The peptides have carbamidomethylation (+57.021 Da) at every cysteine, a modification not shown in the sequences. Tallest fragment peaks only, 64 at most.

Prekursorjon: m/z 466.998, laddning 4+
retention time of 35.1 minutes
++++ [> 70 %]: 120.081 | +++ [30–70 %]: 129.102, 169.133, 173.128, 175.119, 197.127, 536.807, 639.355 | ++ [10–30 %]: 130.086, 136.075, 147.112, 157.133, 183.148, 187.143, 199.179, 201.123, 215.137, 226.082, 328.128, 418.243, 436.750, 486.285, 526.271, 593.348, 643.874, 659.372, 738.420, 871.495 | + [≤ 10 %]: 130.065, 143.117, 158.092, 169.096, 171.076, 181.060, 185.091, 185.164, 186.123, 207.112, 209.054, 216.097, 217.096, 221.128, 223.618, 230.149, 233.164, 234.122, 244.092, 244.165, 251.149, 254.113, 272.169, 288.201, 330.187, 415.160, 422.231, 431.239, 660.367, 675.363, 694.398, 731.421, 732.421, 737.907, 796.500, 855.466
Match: ENFSTTLTVGRPHHLR
Reliability: secure
Also possible: none
Modified residues: none
Calculated monoisotopic mass: 1863.9704 Da
Intensity explained: 38%
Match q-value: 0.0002
Precursor neutral mass: 1863.963 Da
Order not fixed by the main ion series: E1-N2, G10-R11, P12-H14
Ion assignments:
175.119	y1
288.201	y2
659.372	y5
330.187	y5^2
436.750	y7^2
486.285	y8^2
536.807	y9^2
593.348	y10^2
643.874	y11^2
694.398	y12^2
737.907	y13^2
244.092	b2
158.092	y1-NH3
855.466	y7-NH3
226.082	b2-H2O
216.097	a2
120.081	imm(F)

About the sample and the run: The sample material stems from Mus musculus. The peptides result from digestion with trypsin. Measured on Q Exactive HF (HCD).